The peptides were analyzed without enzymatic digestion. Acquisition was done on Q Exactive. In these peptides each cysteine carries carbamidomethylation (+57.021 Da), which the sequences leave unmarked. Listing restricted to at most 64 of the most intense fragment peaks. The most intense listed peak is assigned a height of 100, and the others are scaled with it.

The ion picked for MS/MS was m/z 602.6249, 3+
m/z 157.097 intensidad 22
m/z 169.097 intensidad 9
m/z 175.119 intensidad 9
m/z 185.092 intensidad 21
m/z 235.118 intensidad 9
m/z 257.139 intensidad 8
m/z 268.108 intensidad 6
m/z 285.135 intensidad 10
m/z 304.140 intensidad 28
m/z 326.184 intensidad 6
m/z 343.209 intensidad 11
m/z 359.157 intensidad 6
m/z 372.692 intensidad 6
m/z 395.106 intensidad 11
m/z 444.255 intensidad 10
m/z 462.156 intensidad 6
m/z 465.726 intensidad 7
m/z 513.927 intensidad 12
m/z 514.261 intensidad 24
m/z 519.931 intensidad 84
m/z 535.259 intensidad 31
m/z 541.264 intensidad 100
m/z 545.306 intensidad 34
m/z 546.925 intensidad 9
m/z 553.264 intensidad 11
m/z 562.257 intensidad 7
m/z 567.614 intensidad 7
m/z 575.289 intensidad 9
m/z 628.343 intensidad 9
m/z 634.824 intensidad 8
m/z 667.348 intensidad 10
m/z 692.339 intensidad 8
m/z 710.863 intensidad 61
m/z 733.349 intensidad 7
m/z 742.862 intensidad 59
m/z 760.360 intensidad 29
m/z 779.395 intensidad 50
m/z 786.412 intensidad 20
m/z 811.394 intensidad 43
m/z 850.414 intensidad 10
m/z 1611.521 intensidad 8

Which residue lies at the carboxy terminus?
R (arginine).

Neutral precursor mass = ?
Multiplying (m/z − 1.00728) by 3 gives a neutral mass of 1804.853 Da.

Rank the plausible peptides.
1) SPHSERYVSAM[+15.9949]TTPAR [near certain]

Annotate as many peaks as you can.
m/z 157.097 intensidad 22 a2+
m/z 169.097 intensidad 9 n/a
m/z 175.119 intensidad 9 y1+
m/z 185.092 intensidad 21 b2+
m/z 235.118 intensidad 9 n/a
m/z 257.139 intensidad 8 n/a
m/z 268.108 intensidad 6 n/a
m/z 285.135 intensidad 10 n/a
m/z 304.140 intensidad 28 b3-H2O+
m/z 326.184 intensidad 6 y3-NH3+
m/z 343.209 intensidad 11 y3+
m/z 359.157 intensidad 6 n/a
m/z 372.692 intensidad 6 n/a
m/z 395.106 intensidad 11 n/a
m/z 444.255 intensidad 10 y4+
m/z 462.156 intensidad 6 n/a
m/z 465.726 intensidad 7 n/a
m/z 513.927 intensidad 12 n/a
m/z 514.261 intensidad 24 n/a
m/z 519.931 intensidad 84 n/a
m/z 535.259 intensidad 31 n/a
m/z 541.264 intensidad 100 y14+++
m/z 545.306 intensidad 34 y5+
m/z 546.925 intensidad 9 n/a
m/z 553.264 intensidad 11 n/a
m/z 562.257 intensidad 7 n/a
m/z 567.614 intensidad 7 n/a
m/z 575.289 intensidad 9 n/a
m/z 628.343 intensidad 9 y6-CH4SO+
m/z 634.824 intensidad 8 y11++
m/z 667.348 intensidad 10 n/a
m/z 692.339 intensidad 8 y6+
m/z 710.863 intensidad 61 y13-CH4SO++
m/z 733.349 intensidad 7 n/a
m/z 742.862 intensidad 59 y13++
m/z 760.360 intensidad 29 n/a
m/z 779.395 intensidad 50 y14-CH4SO++
m/z 786.412 intensidad 20 y8-CH4SO+
m/z 811.394 intensidad 43 y14++
m/z 850.414 intensidad 10 y8+
m/z 1611.521 intensidad 8 n/a